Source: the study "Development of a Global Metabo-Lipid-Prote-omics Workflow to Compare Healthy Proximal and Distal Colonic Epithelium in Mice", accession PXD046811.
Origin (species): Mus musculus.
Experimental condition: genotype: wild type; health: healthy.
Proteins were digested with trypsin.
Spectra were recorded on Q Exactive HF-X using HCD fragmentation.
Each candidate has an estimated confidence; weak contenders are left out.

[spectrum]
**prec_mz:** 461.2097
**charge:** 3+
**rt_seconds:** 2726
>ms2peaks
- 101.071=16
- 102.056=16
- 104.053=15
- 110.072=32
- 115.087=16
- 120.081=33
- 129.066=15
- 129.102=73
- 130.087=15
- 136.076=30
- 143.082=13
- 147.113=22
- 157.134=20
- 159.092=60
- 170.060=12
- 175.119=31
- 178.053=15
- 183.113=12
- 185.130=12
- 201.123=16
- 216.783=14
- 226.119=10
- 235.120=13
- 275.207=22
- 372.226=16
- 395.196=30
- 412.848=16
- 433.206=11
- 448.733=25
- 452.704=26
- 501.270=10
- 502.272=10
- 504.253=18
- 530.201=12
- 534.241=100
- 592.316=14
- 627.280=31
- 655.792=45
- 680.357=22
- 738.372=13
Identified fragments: [(175.119, "y1"), (395.196, "y6++"), (534.241, "y8++"), (627.280, "y9++"), (655.792, "y10++"), (129.066, "b2"), (101.071, "a2"), (102.056, "immonium E"), (136.076, "immonium Y"), (159.092, "immonium W")]
Interpretation: AGWYDEEARER (prob. 99%)
Molecular formula: C59H84N18O21 | Cleavages seen: 5 of 10 | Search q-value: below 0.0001 | Taxon: Mus musculus | Neutral mass: 1380.607 Da | Stretches of unproven order: Y4-D5, E6-E10